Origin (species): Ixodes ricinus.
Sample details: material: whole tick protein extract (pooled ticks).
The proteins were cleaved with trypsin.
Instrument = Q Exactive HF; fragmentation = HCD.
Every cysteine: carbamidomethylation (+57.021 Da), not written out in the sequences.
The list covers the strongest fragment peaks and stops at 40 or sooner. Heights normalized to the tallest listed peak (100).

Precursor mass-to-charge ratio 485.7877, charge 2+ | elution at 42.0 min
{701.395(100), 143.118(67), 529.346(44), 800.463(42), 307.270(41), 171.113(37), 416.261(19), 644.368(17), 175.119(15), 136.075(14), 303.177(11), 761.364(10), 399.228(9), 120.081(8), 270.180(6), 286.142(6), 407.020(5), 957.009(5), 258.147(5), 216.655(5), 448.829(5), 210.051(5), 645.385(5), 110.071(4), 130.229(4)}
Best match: GLVGDIIQR 0.99
PTMs: none | Chemical formula: C42H75N13O13 | Precursor error: +0.1 ppm | Share of listed intensity explained: 75% | Backbone bonds with an ion: 7 of 8 | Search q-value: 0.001 | Observed mass: 969.561 Da
Fragment matches:
- y1, 175.119
- y2, 303.177
- y3, 416.261
- y4, 529.346
- y5, 644.368
- y6, 701.395
- y7, 800.463
- b2, 171.113
- b3, 270.180
- a2, 143.118
- GDI internal, 286.142